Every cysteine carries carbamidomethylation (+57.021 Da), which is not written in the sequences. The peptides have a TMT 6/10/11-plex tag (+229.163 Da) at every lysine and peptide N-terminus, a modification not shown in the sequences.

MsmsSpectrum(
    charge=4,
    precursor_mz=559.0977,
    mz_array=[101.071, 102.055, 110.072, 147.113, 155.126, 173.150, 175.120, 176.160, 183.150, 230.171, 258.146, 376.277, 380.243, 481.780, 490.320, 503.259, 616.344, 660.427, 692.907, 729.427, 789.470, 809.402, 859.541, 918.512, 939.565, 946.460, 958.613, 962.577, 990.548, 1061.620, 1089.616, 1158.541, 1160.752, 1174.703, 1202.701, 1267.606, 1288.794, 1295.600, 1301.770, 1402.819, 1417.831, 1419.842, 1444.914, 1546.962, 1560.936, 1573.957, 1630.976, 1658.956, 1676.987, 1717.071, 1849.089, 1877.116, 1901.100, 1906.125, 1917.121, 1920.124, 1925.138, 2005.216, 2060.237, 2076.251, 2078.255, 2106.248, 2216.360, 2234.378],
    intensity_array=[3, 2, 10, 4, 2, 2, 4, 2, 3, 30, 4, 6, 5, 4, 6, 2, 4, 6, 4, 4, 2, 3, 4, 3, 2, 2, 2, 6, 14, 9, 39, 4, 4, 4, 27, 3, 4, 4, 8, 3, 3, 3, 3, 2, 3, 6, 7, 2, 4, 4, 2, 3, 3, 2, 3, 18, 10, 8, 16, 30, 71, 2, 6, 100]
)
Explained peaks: 376.277 y1; 490.320 y2; 660.427 y4; 789.470 y5; 918.512 y6; 859.541 b4; 958.613 b5; 1444.914 b7; 1573.957 b8; 1630.976 b9; 101.071 imm. Q; 102.055 imm. E; 230.171 whole tag
Candidate: SKGQVKEEGINK
Confidence: high, 90%
Mods: only the fixed ones | Error: +0.2 ppm | Explained intensity: 14% | Cleavages seen: 8 of 11 | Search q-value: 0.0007 | Species: Homo sapiens

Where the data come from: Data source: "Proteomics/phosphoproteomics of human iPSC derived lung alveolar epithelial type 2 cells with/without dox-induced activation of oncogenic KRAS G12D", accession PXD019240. Organism(s): Homo sapiens. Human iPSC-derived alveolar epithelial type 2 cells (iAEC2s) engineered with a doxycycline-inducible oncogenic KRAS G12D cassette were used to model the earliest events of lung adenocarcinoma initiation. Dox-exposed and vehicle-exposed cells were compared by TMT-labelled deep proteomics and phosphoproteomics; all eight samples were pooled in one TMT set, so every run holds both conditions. The enzyme used for digestion was trypsin. The instrument was Q Exactive HF-X. Multiply charged fragments may be listed at their singly charged m/z, since the data were charge-deconvoluted.